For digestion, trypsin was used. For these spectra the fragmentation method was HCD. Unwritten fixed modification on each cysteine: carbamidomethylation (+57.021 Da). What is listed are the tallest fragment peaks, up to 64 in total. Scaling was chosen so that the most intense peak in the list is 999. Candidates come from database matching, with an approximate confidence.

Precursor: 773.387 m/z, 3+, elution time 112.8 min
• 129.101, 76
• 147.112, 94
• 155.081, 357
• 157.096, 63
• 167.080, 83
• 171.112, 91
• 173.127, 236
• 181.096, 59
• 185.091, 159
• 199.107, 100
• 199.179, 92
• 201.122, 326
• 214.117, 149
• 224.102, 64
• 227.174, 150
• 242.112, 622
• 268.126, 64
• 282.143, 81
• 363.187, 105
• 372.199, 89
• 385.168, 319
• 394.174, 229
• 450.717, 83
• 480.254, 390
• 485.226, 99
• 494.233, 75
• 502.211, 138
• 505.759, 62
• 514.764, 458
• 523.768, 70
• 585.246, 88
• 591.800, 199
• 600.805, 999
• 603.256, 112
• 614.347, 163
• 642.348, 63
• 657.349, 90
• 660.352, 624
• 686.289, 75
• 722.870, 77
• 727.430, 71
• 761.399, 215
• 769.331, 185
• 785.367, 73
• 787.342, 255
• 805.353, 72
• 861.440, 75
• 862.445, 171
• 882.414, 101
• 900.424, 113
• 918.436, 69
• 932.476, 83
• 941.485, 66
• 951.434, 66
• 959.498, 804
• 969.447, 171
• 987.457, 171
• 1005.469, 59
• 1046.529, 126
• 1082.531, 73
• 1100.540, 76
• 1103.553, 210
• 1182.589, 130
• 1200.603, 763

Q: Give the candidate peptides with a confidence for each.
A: {"LSPSSTETTTLPGSPTTPSLSEK": "almost certain"}

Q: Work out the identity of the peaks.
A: y1-H2O = 129.101 | y1 = 147.112 | internal PG = 155.081 | internal SP-CO = 157.096 | internal SP-H2O = 167.080 | internal PT-CO = 171.112 | a2 = 173.127 | internal PT-H2O = 181.096 | internal SP = 185.091 | internal PT = 199.107 | b2 = 201.122 | internal PGS-H2O = 224.102 | internal PGS = 242.112 | y3 = 363.187 | y7-H2O++ = 372.199 | y9++ = 480.254 | internal PSSTE = 502.211 | y10-H2O++ = 514.764 | y10++ = 523.768 | y12-H2O++ = 591.800 | y12++ = 600.805 | internal PSSTET = 603.256 | y6-H2O = 642.348 | y13++ = 657.349 | y6 = 660.352 | y7 = 761.399 | b8-H2O = 785.367 | y8 = 862.445 | y9-H2O = 941.485 | y9 = 959.498 | b10-H2O = 987.457 | b10 = 1005.469 | y10 = 1046.529 | b11-H2O = 1100.540 | y11 = 1103.553 | y12-H2O = 1182.589 | y12 = 1200.603